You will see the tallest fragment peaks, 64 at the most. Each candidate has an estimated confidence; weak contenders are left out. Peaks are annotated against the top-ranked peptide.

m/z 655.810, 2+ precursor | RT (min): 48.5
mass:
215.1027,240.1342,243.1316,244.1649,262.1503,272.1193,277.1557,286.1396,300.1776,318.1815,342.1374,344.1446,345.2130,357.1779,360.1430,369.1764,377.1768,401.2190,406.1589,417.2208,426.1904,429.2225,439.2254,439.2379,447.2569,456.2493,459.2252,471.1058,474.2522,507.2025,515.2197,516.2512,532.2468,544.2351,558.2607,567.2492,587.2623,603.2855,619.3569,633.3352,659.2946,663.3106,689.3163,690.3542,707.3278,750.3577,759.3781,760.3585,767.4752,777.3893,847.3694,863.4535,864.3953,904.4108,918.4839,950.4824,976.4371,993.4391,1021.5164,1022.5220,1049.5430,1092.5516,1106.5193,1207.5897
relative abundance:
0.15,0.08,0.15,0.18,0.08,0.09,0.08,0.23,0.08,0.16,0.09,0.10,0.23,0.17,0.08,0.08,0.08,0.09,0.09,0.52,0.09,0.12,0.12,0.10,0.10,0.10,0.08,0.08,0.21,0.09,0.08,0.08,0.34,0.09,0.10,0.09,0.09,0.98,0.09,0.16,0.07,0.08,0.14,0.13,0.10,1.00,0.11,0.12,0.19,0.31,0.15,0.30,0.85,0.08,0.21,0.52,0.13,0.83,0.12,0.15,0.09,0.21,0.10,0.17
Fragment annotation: 417.2208 -> y4 | 532.2468 -> y5 +D | 603.2855 -> y6 +A | 750.3577 -> y7 +F | 864.3953 -> y8 +N | 993.4391 -> y9 +E | 1106.5193 -> y10 +L | 318.1815 -> b3 +GFL | 515.2197 -> y5-NH3 | 847.3694 -> y8-NH3 | 544.2351 -> b5-NH3 | 357.1779 -> int LEN
Call: GFLENFADANGR
Conf.: 0.99
Modified residues: none
Elemental formula: C57H83N17O19
Theoretical neutral mass: 1309.6051 Da
Protein: DNA replication licensing factor MCM7 (MCM7, P43299)
Protein positions: 15-26
Taxon: Arabidopsis thaliana
Order not fixed by the main ion series: G1-F2, A9-R12

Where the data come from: This one is from Arabidopsis thaliana. Sample conditions: extract: IgG bead affinity purification, in-gel tryptic digest. Proteins were digested with trypsin. The instrument in this experiment was maXis.